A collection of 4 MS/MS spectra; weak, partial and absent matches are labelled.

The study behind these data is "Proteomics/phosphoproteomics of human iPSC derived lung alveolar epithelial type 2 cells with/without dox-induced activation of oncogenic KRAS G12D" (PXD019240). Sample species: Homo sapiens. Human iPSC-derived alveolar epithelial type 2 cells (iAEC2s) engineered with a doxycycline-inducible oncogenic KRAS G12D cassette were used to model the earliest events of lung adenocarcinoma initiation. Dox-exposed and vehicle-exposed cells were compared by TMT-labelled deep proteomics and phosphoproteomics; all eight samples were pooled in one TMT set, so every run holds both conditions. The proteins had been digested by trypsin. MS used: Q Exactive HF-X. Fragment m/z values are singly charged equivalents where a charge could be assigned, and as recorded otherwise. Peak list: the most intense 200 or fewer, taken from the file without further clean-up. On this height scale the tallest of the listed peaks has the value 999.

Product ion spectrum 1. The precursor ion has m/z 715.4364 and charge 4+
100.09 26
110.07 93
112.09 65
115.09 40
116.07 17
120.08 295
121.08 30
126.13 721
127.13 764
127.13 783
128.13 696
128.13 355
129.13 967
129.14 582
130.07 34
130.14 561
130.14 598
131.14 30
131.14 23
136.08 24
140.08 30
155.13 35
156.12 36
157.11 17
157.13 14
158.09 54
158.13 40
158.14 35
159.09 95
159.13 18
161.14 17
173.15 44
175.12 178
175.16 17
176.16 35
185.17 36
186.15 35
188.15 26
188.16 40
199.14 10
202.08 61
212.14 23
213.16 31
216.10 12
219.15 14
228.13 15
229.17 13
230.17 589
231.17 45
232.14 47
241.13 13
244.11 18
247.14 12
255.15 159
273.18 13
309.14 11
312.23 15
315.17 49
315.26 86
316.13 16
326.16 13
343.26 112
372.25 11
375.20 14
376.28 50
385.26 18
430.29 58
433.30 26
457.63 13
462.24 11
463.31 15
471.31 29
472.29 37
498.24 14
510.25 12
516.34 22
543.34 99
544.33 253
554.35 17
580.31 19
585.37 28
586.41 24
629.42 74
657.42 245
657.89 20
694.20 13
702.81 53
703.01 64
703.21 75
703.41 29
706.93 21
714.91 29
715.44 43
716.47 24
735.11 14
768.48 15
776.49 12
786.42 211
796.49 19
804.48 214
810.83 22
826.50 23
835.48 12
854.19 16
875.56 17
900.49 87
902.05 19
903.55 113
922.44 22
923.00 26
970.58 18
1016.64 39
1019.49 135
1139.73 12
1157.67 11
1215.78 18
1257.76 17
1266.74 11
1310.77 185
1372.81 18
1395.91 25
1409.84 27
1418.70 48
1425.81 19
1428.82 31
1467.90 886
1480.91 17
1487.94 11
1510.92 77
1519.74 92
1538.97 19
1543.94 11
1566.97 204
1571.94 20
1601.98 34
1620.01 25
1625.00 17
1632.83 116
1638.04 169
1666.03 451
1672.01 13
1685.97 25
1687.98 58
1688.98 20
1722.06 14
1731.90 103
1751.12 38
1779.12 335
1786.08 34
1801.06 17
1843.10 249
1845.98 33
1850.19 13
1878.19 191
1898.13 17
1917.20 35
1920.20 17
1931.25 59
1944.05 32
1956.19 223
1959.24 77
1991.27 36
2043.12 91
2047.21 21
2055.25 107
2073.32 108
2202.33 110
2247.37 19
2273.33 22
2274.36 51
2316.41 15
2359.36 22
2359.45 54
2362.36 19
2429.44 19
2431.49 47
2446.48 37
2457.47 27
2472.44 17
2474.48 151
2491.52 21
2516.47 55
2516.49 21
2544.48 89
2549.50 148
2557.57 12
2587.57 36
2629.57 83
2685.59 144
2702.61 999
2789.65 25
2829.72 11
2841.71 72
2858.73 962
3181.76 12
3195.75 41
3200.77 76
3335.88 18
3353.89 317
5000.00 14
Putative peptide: (+229.16)-LSNIFVIGK(+229.16)GNK(+229.16)PW(+31.99)ISLPR - 90%
Annotation: 112.09 (Imm-R-NH3) | 120.08 (Imm-F) | 121.08 (Imm-F M+1) | 126.13 (reporter) | 127.13 (reporter) | 127.13 (reporter) | 128.13 (reporter) | 128.13 (reporter) | 129.13 (reporter) | 129.14 (reporter) | 130.14 (reporter) | 130.14 (reporter) | 131.14 (reporter) | 131.14 (reporter) | 157.11 (y1-H2O) | 158.09 (y1-NH3) | 159.09 (Imm-W) | 175.12 (y1) | 228.13 (y4-NH3(2+)) | 230.17 (intact tag) | 231.17 (intact tag M+1) | 255.15 (y2-NH3) | 315.17 (int SNI) | 315.26 (a1) | 343.26 (b1) | 375.20 (int NIF) | 385.26 (y3) | 430.29 (b2) | 462.24 (int SNIF) | 472.29 (y4) | 516.34 (a3) | 544.33 (b3) | 585.37 (y5) | 629.42 (a4) | 657.42 (b4) | 715.44 (prec(4+)) | 776.49 (a5) | 786.42 (y6-NH3) | 796.49 (b15(3+)) | 804.48 (b5) | 875.56 (a6) | 900.49 (y7) | 903.55 (b6) | 1016.64 (b7) | 1257.76 (y8) | 1428.82 (y10) | 1487.94 (b10) | 1601.98 (b11) | 1786.08 (y11) | 1843.10 (y12) | 1931.25 (a12) | 1956.19 (y13) | 1959.24 (b12) | 2055.25 (y14) | 2202.33 (y15) | 2274.36 (b14) | 2429.44 (y17) | 2446.48 (a16) | 2457.47 (b16-NH3) | 2474.48 (b16) | 2516.47 (y18) | 2587.57 (b17) | 2858.73 (prec)

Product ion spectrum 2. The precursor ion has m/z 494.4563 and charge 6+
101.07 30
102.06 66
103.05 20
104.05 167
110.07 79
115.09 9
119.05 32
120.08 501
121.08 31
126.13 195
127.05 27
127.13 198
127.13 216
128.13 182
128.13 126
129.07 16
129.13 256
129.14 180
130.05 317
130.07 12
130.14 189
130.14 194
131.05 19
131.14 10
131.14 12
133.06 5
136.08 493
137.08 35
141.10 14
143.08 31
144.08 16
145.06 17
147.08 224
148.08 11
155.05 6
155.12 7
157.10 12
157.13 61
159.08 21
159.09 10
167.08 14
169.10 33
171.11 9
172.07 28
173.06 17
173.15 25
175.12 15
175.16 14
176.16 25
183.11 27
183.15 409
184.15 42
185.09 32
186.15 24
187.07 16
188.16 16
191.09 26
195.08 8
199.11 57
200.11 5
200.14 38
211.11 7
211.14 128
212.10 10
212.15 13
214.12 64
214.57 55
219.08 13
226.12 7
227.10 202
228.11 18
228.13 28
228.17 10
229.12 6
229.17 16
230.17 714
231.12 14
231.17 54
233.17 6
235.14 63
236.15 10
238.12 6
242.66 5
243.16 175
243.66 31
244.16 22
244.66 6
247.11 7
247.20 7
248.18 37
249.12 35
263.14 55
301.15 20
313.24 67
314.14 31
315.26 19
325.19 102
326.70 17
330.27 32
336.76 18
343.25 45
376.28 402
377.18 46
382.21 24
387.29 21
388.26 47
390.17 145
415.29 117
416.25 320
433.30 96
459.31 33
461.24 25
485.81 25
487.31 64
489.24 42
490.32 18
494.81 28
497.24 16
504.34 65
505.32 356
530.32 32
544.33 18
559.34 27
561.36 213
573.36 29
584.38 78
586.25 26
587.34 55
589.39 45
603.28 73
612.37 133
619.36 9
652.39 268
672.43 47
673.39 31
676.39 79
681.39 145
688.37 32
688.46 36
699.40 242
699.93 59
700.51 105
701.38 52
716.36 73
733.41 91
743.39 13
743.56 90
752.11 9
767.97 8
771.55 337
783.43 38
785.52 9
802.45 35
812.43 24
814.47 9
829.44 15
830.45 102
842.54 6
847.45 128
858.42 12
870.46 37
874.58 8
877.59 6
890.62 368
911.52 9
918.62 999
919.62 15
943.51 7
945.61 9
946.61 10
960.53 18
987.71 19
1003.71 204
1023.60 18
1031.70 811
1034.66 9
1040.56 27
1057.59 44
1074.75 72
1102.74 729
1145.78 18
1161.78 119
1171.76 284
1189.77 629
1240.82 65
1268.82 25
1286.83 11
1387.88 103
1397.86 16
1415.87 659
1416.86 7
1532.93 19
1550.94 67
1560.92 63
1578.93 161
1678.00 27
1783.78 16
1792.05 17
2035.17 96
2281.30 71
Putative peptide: (+229.16)-LK(+229.16)AFLASPEYVNLPINGN(+0.98)GK(+229.16)Q - 99%
Annotation: 101.07 (Imm-Q) | 102.06 (Imm-E) | 120.08 (Imm-F) | 121.08 (Imm-F M+1) | 126.13 (reporter) | 127.13 (reporter) | 127.13 (reporter) | 128.13 (reporter) | 128.13 (reporter) | 129.07 (y1-H2O) | 129.13 (reporter) | 129.14 (reporter) | 130.14 (reporter) | 130.14 (reporter) | 131.14 (reporter) | 131.14 (reporter) | 136.08 (Imm-Y) | 137.08 (Imm-Y M+1) | 144.08 (int NG-CO) | 145.06 (int GN(+0.98)-CO) | 147.08 (y1) | 148.08 (y1 M+1) | 157.10 (int SP-CO) | 159.08 (int AS) | 167.08 (int SP-H2O) | 172.07 (int NG) | 173.06 (int GN(+0.98)) | 183.15 (int LP-CO) | 184.15 (int LP-CO M+1) | 185.09 (int SP) | 199.11 (int PE-CO) | 200.11 (int PE-CO M+1) | 200.14 (int NL-CO) | 211.14 (int LP) | 212.15 (int LP M+1) | 214.12 (int VN) | 227.10 (int PE) | 228.11 (int PE M+1) | 228.13 (int NL) | 230.17 (intact tag) | 231.17 (intact tag M+1) | 235.14 (int YV-CO) | 236.15 (int YV-CO M+1) | 244.16 (y2-NH3(2+)) | 244.66 (y2-NH3(2+) M+1) | 263.14 (int YV) | 314.14 (int SPE) | 315.26 (a1) | 325.19 (int NLP) | 343.25 (b1) | 377.18 (int YVN) | 382.21 (int PING) | 387.29 (int GK(+229.16)-CO) | 390.17 (int PEY) | 415.29 (int GK(+229.16)) | 487.31 (y2-NH3) | 489.24 (int PEYV) | 497.24 (int PINGN(+0.98)) | 504.34 (y2) | 530.32 (int N(+0.98)GK(+229.16)) | 544.33 (y3-NH3) | 561.36 (y3) | 587.34 (int GN(+0.98)GK(+229.16)) | 603.28 (int PEYVN) | 676.39 (y4) | 700.51 (b2) | 716.36 (int PEYVNL) | 733.41 (y5) | 743.56 (a3) | 771.55 (b3) | 829.44 (y13-H2O(2+)) | 847.45 (y6) | 890.62 (a4) | 918.62 (b4) | 919.62 (b4 M+1) | 943.51 (y7-NH3) | 960.53 (y7) | 1003.71 (a5) | 1031.70 (b5) | 1040.56 (y8-NH3) | 1057.59 (y8) | 1074.75 (a6) | 1102.74 (b6) | 1161.78 (a7) | 1171.76 (b7-H2O) | 1189.77 (b7) | 1268.82 (b8-H2O) | 1286.83 (b8) | 1387.88 (a9) | 1397.86 (b9-H2O) | 1415.87 (b9) | 1416.86 (b9 M+1) | 1550.94 (a10) | 1560.92 (b10-H2O) | 1578.93 (b10) | 1678.00 (b11) | 1792.05 (b12)

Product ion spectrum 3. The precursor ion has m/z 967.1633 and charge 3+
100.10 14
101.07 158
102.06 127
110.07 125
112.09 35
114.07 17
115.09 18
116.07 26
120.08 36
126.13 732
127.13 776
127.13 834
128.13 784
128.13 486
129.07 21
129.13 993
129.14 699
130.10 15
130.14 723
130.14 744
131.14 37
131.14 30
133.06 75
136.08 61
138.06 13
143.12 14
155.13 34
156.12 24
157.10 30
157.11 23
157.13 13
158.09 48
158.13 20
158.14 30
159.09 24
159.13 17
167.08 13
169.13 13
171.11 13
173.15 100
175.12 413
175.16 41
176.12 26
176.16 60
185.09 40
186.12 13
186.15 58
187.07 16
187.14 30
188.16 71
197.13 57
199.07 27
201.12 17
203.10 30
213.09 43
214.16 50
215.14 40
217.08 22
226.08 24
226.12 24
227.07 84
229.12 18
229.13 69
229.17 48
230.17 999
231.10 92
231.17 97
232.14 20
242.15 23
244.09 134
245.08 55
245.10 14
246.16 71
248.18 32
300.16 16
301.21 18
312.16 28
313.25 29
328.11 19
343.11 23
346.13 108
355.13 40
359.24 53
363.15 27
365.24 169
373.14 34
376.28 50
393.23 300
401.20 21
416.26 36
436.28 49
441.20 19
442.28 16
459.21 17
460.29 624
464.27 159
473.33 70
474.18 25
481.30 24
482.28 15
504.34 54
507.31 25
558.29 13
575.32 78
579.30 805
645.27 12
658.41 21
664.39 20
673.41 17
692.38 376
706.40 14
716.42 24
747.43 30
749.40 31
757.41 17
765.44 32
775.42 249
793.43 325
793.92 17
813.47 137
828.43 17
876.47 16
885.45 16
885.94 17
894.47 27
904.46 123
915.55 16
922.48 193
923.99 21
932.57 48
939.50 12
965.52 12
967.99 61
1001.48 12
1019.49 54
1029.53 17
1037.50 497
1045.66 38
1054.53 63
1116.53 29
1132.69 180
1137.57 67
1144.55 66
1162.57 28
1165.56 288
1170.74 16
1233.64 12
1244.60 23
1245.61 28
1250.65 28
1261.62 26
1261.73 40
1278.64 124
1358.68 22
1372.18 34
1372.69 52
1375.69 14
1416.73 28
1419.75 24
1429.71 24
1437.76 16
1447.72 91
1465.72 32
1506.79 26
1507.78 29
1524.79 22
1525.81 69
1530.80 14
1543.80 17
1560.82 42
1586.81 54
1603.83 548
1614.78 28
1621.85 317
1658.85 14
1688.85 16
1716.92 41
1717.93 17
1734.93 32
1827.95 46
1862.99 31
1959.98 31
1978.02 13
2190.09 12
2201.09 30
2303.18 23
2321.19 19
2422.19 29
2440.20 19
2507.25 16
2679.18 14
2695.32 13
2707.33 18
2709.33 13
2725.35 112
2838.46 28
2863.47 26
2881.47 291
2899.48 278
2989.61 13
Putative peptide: (+229.16)-YADLTEDQLP(+15.99)SC(+57.02)ESLK(+229.16)DTIAR - 60%
Annotation: 101.07 (Imm-Q) | 102.06 (Imm-E) | 112.09 (Imm-R-NH3) | 126.13 (reporter) | 127.13 (reporter) | 127.13 (reporter) | 128.13 (reporter) | 128.13 (reporter) | 129.13 (reporter) | 129.14 (reporter) | 130.14 (reporter) | 130.14 (reporter) | 131.14 (reporter) | 131.14 (reporter) | 136.08 (Imm-Y) | 157.11 (y1-H2O) | 158.09 (y1-NH3) | 175.12 (y1) | 176.12 (y1 M+1) | 187.07 (int AD) | 187.14 (int LT-CO) | 197.13 (int LT-H2O) | 199.07 (int ES-H2O) | 201.12 (int SL) | 203.10 (int TE-CO) | 213.09 (int TE-H2O) | 214.16 (int QL-CO) | 215.14 (int LT) | 217.08 (int ES) | 227.07 (int ED-H2O) | 229.12 (int DL) | 229.13 (y2-NH3) | 230.17 (intact tag) | 231.10 (int TE) | 231.17 (intact tag M+1) | 242.15 (int QL) | 244.09 (int DQ) | 245.08 (int ED) | 245.10 (int DQ M+1) | 246.16 (y2) | 300.16 (int ADL) | 328.11 (int TED-H2O) | 346.13 (int TED) | 355.13 (int EDQ-H2O) | 359.24 (y3) | 365.24 (a1) | 373.14 (int EDQ) | 393.23 (b1) | 401.20 (int ADLT) | 436.28 (a2) | 442.28 (y4-H2O) | 459.21 (int DLTE) | 460.29 (y4) | 464.27 (b2) | 474.18 (int TEDQ) | 558.29 (y5-NH3) | 575.32 (y5) | 579.30 (b3) | 664.39 (a4) | 673.41 (int SLK(+229.16)D) | 692.38 (b4) | 765.44 (a5) | 775.42 (b5-H2O) | 793.43 (b5) | 894.47 (a6) | 904.46 (b6-H2O) | 915.55 (y6-NH3) | 922.48 (b6) | 932.57 (y6) | 1019.49 (b7-H2O) | 1037.50 (b7) | 1045.66 (y7) | 1132.69 (y8) | 1137.57 (a8) | 1165.56 (b8) | 1245.61 (y20-NH3(2+)) | 1250.65 (a9) | 1261.62 (b9-NH3) | 1261.73 (y9) | 1278.64 (b9) | 1603.83 (y12-H2O) | 1621.85 (y12) | 1716.92 (y13-H2O) | 1717.93 (y13-H2O M+1) | 1734.93 (y13) | 1862.99 (y14) | 1978.02 (y15) | 2190.09 (y17-H2O) | 2303.18 (y18-H2O) | 2321.19 (y18) | 2422.19 (b17-H2O) | 2440.20 (b17) | 2507.25 (y20) | 2725.35 (b20) | 2899.48 (prec)

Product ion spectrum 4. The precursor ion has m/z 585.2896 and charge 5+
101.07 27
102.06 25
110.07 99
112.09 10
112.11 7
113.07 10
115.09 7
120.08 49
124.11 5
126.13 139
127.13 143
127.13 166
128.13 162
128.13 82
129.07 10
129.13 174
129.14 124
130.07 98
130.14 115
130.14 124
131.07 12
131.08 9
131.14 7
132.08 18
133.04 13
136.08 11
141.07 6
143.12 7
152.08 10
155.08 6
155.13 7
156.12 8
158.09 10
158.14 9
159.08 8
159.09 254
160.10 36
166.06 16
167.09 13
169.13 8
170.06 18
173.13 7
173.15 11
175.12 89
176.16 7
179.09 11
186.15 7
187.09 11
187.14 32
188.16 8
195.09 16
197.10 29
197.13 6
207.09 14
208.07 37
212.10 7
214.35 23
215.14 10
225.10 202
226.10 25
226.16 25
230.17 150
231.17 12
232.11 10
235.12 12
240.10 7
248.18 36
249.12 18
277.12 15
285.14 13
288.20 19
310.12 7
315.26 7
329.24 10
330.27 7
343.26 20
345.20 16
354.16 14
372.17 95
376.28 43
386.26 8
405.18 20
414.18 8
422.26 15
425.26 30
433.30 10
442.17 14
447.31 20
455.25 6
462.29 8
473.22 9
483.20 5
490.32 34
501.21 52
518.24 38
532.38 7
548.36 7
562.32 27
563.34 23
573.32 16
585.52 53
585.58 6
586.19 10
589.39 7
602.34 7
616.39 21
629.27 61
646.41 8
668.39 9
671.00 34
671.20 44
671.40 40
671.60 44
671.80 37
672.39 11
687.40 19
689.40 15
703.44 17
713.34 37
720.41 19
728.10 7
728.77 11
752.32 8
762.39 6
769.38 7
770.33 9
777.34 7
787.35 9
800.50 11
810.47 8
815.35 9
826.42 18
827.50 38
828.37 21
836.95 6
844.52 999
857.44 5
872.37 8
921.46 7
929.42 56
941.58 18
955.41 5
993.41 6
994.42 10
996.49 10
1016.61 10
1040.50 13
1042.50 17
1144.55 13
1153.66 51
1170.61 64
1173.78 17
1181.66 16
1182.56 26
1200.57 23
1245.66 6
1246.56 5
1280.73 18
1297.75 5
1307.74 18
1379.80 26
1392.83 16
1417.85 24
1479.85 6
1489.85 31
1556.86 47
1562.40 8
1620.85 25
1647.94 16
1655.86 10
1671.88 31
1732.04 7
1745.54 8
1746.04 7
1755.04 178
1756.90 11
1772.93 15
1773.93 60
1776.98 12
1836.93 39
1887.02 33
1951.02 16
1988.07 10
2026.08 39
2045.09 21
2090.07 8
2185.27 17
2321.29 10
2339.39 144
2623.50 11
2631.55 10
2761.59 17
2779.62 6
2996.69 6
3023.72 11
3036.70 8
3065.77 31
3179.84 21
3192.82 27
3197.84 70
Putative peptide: SHFEQWGTLTDC(+57.02)VVM(+15.99)RDPNTK(+229.16)R - 90%
Annotation: 101.07 (Imm-Q) | 102.06 (Imm-E) | 110.07 (Imm-H) | 112.09 (Imm-R-NH3) | 120.08 (Imm-F) | 126.13 (reporter) | 127.13 (reporter) | 127.13 (reporter) | 128.13 (reporter) | 128.13 (reporter) | 129.13 (reporter) | 129.14 (reporter) | 130.14 (reporter) | 130.14 (reporter) | 131.08 (int GT-CO) | 131.14 (reporter) | 133.04 (Imm-C(cam)) | 141.07 (int GT-H2O) | 158.09 (y1-NH3) | 159.08 (int GT) | 159.09 (Imm-W) | 160.10 (Imm-W M+1) | 175.12 (y1) | 187.14 (int TL-CO) | 197.10 (a2) | 197.13 (int TL-H2O) | 207.09 (b2-H2O) | 212.10 (int PN) | 215.14 (int TL) | 225.10 (b2) | 226.10 (b2 M+1) | 230.17 (intact tag) | 231.17 (intact tag M+1) | 249.12 (int FE-CO) | 277.12 (int FE) | 285.14 (int HF) | 354.16 (b3-H2O) | 372.17 (b3) | 405.18 (int FEQ) | 414.18 (int HFE) | 473.22 (a4) | 483.20 (b4-H2O) | 501.21 (b4) | 518.24 (int VM(+15.99)RD) | 532.38 (y2) | 629.27 (b5) | 787.35 (a6) | 815.35 (b6) | 827.50 (y5-NH3) | 844.52 (y5) | 872.37 (b7) | 955.41 (b8-H2O) | 1245.66 (y8-NH3) | 1297.75 (y9-CH4SO) | 1556.86 (y11-CH4SO) | 1620.85 (y11) | 1671.88 (y12-CH4SO) | 1772.93 (y13-CH4SO) | 1836.93 (y13) | 2090.07 (y16-H2O)